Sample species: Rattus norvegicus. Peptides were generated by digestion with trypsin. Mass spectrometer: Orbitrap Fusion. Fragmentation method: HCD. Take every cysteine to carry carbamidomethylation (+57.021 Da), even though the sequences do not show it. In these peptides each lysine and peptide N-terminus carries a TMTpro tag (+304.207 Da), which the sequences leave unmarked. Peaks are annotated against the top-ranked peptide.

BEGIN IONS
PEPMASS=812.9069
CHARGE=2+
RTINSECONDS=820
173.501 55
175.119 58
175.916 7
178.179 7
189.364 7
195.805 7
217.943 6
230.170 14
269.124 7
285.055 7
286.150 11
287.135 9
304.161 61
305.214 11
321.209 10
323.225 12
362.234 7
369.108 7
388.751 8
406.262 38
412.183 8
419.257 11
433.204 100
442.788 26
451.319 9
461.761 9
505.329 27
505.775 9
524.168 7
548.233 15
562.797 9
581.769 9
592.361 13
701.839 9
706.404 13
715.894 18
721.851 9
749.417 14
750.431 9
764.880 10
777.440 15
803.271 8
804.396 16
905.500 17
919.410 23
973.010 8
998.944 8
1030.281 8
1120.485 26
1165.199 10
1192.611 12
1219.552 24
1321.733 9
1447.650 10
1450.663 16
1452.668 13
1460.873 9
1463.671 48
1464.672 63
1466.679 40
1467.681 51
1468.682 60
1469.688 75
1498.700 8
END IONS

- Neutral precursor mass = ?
  (m/z − 1.00728) × 2 = 1623.799 Da.

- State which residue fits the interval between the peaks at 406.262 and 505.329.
  The residue mass of valine (V) is 99.068, which matches the gap of 99.067.

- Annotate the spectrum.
  y1 +R 175.12, y2 +E 304.16, y3 +E 433.20, y4 +D 548.23, y8 919.41, y10 +SN 1120.49, y11 +V 1219.55, b1 +T 406.26, b2 +V 505.33, b3 +S 592.36, b4 +N 706.40, b5 +A 777.44, b6 +Q 905.50, b9 +TAD 1192.61, y2-H2O 286.15, y2-NH3 287.14, prec-NH3^2 804.40, whole tag 305.21

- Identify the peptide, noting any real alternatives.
  * TVSNAQTADEER (confidence 99%)

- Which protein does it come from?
  Melanin-concentrating hormone receptor 1 (Mchr1, P97639), residues 336 to 347.

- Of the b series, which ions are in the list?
  b1, b2, b3, b4, b5, b6 and b9.